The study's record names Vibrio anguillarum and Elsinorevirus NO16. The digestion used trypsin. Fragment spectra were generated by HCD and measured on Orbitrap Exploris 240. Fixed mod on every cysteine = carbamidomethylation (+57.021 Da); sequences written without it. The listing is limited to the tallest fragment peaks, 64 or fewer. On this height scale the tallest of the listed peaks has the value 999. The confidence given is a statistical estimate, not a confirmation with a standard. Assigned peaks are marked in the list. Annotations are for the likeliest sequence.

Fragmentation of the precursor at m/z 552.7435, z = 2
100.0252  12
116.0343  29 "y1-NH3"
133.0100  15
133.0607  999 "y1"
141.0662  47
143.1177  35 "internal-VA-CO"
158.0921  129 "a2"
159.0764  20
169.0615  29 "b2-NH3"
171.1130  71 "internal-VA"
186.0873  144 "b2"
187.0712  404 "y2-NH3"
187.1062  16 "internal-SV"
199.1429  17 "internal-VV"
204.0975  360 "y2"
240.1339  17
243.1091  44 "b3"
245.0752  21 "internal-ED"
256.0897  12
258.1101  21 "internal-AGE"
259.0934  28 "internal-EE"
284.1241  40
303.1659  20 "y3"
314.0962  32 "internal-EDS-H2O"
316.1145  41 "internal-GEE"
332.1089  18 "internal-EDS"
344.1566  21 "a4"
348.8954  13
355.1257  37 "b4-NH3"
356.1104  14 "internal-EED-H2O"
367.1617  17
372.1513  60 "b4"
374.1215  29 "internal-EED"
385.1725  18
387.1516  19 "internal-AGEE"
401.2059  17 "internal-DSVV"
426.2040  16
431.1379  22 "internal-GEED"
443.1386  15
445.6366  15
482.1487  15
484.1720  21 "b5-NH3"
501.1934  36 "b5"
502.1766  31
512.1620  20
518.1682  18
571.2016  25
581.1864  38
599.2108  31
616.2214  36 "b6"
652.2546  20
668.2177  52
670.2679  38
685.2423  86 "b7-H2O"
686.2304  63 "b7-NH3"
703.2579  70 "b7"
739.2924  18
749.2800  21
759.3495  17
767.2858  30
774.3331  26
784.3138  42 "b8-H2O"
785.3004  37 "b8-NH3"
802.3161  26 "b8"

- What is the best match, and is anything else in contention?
  NAGEEDSVVAN
Reliability: confident, 99%
Alternatives: none found

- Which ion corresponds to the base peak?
  m/z 133.0607 is assigned as y1, that is, the last residue (N), charge 1+.

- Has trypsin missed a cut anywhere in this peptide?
  None were missed.

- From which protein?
  Chaperonin GroEL (groL, A0ABD4KMS5, Vibrio anguillarum), residues 457 to 467.